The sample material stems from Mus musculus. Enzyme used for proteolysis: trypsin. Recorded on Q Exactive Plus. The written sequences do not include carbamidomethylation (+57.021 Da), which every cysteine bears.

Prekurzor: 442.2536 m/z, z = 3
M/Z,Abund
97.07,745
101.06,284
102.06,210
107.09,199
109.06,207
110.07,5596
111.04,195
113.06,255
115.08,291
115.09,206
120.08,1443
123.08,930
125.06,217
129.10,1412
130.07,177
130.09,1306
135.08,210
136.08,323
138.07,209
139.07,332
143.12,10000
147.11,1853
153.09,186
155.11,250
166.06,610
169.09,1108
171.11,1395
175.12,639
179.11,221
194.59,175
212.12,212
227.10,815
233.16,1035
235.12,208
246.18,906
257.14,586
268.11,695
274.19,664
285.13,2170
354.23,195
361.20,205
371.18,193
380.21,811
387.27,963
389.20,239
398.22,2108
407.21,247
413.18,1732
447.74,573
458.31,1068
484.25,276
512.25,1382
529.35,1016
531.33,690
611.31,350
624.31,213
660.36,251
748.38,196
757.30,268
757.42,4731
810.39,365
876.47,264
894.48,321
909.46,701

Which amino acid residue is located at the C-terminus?
K (lysine).

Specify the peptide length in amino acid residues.
11 residues long.

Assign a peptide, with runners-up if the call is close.
GLLFHPEWVVK
Estimated probability: 99%

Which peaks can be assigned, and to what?
y1 (147.11) | y2 (246.18) | y4 (531.33) | y6 (757.42) | y7 (894.48) | y7^2 (447.74) | b2 (171.11) | y1-H2O (129.10) | y1-NH3 (130.09) | y7-H2O (876.47) | a2 (143.12) | internal PE (227.10) | internal HP (235.12) | internal FH-CO (257.14) | internal FH (285.13) | internal LFH (398.22) | internal PEW (413.18) | internal PEWV (512.25) | internal PEWVV (611.31) | immonium E (102.06) | immonium H (110.07) | immonium F (120.08)

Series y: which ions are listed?
y1, y2, y4, y6 and y7.

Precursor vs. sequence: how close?
We calculate m/z 442.2519, so the error is +3.8 ppm.